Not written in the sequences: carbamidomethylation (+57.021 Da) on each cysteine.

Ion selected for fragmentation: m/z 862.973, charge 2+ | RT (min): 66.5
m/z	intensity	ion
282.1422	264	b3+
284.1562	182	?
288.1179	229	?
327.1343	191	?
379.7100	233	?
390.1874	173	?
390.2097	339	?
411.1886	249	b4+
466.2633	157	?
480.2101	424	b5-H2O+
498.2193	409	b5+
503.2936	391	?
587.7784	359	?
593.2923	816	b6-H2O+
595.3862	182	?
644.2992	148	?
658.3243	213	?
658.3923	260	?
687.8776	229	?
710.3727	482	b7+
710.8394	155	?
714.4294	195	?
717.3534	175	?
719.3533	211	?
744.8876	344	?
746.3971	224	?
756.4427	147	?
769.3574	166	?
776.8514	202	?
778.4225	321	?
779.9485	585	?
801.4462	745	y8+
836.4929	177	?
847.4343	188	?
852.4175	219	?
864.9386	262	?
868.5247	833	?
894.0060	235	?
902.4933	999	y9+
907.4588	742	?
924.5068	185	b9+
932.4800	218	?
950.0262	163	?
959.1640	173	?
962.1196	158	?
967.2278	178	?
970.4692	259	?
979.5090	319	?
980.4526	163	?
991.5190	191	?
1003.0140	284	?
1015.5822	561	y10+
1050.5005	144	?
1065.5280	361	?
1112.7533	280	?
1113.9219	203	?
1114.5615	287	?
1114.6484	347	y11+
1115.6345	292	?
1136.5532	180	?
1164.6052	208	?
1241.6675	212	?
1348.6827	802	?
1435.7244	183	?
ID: (-17.03)-QGLESLVITPISQASAK
Estimated confidence: fairly confident, 90%
Mods: cyclisation to pyroglutamate on the N-terminus | Molecular formula: C76H129N19O26 | Matched intensity: 28% | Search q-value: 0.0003 | Measured neutral mass: 1723.931 Da | Order not shown by the fragments: Q1-L3, P10-K17

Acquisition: The sample analysed here came from Arabidopsis thaliana. Recorded for this sample: extract: IgG bead affinity purification, in-gel tryptic digest. Protease used: trypsin. MS instrument: maXis.